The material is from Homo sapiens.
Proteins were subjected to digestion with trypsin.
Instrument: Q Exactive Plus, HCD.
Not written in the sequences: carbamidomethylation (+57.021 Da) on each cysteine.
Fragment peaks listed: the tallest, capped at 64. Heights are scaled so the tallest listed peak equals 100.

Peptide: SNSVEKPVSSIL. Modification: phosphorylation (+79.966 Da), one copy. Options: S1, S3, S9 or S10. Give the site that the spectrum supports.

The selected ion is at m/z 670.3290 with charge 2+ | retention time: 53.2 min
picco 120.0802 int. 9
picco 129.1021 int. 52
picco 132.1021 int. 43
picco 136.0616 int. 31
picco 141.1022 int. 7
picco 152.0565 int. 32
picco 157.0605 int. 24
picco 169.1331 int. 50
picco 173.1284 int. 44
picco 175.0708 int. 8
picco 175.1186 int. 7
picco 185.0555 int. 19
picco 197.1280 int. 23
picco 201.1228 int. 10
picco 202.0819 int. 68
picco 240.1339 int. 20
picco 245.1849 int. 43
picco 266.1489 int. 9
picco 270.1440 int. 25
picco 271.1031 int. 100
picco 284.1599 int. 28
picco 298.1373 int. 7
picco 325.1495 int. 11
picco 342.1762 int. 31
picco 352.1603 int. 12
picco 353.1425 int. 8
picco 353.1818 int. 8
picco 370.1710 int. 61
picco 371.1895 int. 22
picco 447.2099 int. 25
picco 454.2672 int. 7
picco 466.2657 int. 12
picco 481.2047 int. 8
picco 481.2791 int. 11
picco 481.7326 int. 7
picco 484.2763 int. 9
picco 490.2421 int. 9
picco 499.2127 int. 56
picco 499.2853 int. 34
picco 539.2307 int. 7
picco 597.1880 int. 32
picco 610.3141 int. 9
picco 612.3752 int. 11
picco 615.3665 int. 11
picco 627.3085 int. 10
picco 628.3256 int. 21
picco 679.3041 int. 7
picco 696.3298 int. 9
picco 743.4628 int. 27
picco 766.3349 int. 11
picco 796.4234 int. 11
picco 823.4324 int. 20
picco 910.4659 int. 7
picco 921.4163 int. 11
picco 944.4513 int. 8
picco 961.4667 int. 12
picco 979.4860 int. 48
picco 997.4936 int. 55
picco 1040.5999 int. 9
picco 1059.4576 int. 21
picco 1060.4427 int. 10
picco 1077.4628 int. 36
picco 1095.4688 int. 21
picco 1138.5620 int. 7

On the basis of b2 at 202.0819 and y10 at 1138.5620, the site that fits is S3, not S1. The ion evidence from b5 at 597.1880, y6 at 615.3665 and y7 at 743.4628 matches a modified S3 and not a modification on S9. The ion evidence from b5 at 597.1880, y6 at 615.3665 and y7 at 743.4628 matches a modified S3 and not a modification on S10. So it is S3: SNS(ph)VEKPVSSIL.

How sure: 0.99
Peak assignments:
271.10: b3-98
202.08: b2
370.17: b4-98
499.21: b5-98
997.49: b10-98
169.13: int PV-28
173.13: int SI-28
132.10: y1
245.18: y2
1077.46: b10-18
597.19: b5
284.16: int PVS
743.46: y7
157.06: int SS-18
197.13: int PV
371.19: int PVSS
1095.47: b10
823.43: b8-98
185.06: b2-17
615.37: y6
921.42: b8
627.31: b6-98
201.12: int SI
1040.60: y10-98
484.28: int PVSSI
266.15: int PVS-18
175.07: int SS
539.23: b10-18^2+
1138.56: y10
454.27: int VEKP
910.47: b9-98